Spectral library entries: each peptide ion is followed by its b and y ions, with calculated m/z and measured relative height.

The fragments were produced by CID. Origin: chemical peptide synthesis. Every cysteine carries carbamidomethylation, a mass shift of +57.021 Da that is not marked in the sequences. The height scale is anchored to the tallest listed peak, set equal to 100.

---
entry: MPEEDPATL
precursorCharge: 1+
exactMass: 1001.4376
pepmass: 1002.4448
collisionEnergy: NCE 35
mz: [358.14,401.24,487.19,516.27,602.21,645.31,699.27,770.30,774.35,871.40]
intensity: [5,18,6,5,100,3,2,30,1,77]
ion: ["b3","y4","b4","y5","b5","y6","b6","b7","y7","y8"]

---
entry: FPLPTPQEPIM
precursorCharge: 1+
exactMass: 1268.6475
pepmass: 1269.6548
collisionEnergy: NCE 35
mz: [360.20,455.27,489.24,556.31,714.35,781.42,815.40,910.47,912.45,1025.53,1120.60,1122.59]
intensity: [3,3,7,11,100,9,5,70,89,38,65,11]
ion: ["y3","b4","y4","b5","y6","b7","y7","b8","y8","y9","b10","y10"]

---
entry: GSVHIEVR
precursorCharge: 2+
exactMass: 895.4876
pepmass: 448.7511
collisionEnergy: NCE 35
mz: [175.12,274.19,327.19,376.72,381.19,403.23,420.24,494.27,516.31,623.31,653.37,722.38,752.44]
intensity: [7,67,100,28,22,32,8,16,62,39,41,5,3]
ion: ["y1","y2","y5²⁺","y6²⁺","b4","y3","y7²⁺","b5","y4","b6","y5","b7","y6"]

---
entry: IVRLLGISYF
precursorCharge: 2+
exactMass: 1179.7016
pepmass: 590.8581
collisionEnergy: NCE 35
mz: [329.15,369.26,416.18,426.79,482.34,508.32,529.27,595.43,652.45,699.37,765.53,812.46,852.57,968.56,1015.63]
intensity: [11,7,29,1,6,16,3,4,4,2,100,4,19,6,17]
ion: ["y2","b3","y3","b8²⁺","b4","b9²⁺","y4","b5","b6","y6","b7","y7","b8","y8","b9"]

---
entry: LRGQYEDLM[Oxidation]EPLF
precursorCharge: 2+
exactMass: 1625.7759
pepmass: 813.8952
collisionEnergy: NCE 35
mz: [270.19,279.17,327.21,374.19,376.22,455.27,488.25,505.27,561.77,618.34,626.29,652.30,674.81,731.36,747.38,757.35,765.39,862.41,880.41,975.49,1009.45,1122.52,1172.52,1251.57,1348.62,1357.60]
intensity: [1,4,1,1,30,5,2,9,2,11,7,9,39,100,16,3,13,12,5,17,4,32,3,83,1,3]
ion: ["b2","y2","b3","b6²⁺","y3","b4","b8²⁺","y4","b9²⁺","b5","b10²⁺","y5","b11²⁺","b12²⁺","b6","y12²⁺","y6","b7","y7","b8","y8","b9","y9","b10","b11","y11"]

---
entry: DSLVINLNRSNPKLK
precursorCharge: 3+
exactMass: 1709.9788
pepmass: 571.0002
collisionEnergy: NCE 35
mz: [203.07,316.15,415.22,478.79,485.34,513.29,528.30,535.33,556.81,592.35,648.89,686.42,698.43,755.43,782.94]
intensity: [2,9,10,4,3,1,3,5,1,23,100,2,39,32,3]
ion: ["b2","b3","b4","y8²⁺","y4","b9²⁺","b5","y9²⁺","b10²⁺","y10²⁺","y11²⁺","y6","y12²⁺","b7","b14²⁺"]

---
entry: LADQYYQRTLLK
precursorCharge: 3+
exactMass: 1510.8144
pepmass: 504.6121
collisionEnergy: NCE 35
mz: [185.13,300.16,461.28,542.81,606.84,664.35,699.87]
intensity: [6,1,2,5,10,100,40]
ion: ["b2","b3","y7²⁺","y8²⁺","y9²⁺","y10²⁺","y11²⁺"]

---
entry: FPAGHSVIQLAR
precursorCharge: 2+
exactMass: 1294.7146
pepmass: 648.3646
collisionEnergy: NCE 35
mz: [245.13,246.16,299.14,316.17,359.24,373.19,405.22,462.27,469.25,487.30,490.79,510.25,525.79,526.30,561.31,574.83,597.28,600.38,696.35,699.45,786.48,809.43,923.54,937.49,980.56,1050.57,1051.60,1121.61,1148.65]
intensity: [11,5,3,9,7,8,1,18,4,19,24,35,3,29,4,96,12,38,14,36,100,10,35,8,52,8,54,12,2]
ion: ["b2","y2","b6²⁺","b3","y3","b4","b8²⁺","y8²⁺","b9²⁺","y4","y9²⁺","b5","b10²⁺","y10²⁺","b11²⁺","y11²⁺","b6","y5","b7","y6","y7","b8","y8","b9","y9","b10","y10","b11","y11"]